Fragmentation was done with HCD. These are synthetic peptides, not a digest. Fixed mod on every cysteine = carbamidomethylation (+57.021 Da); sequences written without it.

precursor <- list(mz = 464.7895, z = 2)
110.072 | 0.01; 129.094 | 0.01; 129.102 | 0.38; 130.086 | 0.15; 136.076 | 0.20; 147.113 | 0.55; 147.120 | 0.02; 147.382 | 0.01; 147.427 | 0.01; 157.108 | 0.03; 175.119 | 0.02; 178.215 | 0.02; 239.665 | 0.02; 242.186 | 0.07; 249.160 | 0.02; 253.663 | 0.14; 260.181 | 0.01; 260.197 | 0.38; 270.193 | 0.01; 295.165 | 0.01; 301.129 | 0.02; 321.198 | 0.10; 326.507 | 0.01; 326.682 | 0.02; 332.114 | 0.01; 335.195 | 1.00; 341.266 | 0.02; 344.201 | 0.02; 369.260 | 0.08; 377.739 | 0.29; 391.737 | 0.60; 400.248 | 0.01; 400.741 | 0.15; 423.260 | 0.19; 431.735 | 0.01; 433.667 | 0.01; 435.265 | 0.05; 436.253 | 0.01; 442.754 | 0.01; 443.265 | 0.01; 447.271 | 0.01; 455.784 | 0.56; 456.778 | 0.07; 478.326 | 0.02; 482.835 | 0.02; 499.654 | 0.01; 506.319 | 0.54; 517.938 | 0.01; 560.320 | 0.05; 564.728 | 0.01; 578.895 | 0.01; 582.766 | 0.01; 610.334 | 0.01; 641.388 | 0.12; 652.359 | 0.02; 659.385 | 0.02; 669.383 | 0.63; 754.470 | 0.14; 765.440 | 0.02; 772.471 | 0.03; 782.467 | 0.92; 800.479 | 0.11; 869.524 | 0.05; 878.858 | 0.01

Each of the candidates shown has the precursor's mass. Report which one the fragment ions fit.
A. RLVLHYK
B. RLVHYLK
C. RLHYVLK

The answer is B. Count the b and y ions that match: 8 for A, 14 for B and 9 for C.

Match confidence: 99%
Annotation: 335.195 = b5++; 782.467 = b6+; 669.383 = b5+; 391.737 = b6++; 455.784 = parent-H2O++; 147.113 = y1+; 506.319 = b4+; 129.102 = y1-H2O+; 260.197 = y2+; 136.076 = imm(Y); 423.260 = y3+; 130.086 = y1-NH3+; 754.470 = a6+; 253.663 = b4++; 641.388 = a5+; 369.260 = b3+; 242.186 = y2-H2O+; 560.320 = y4+; 772.471 = y6+; 652.359 = b5-NH3+; 765.440 = b6-NH3+; 659.385 = y5+; 478.326 = a4+; 341.266 = a3+; 301.129 = int HY; 326.682 = b5-NH3++; 270.193 = b2+; 110.072 = imm(H)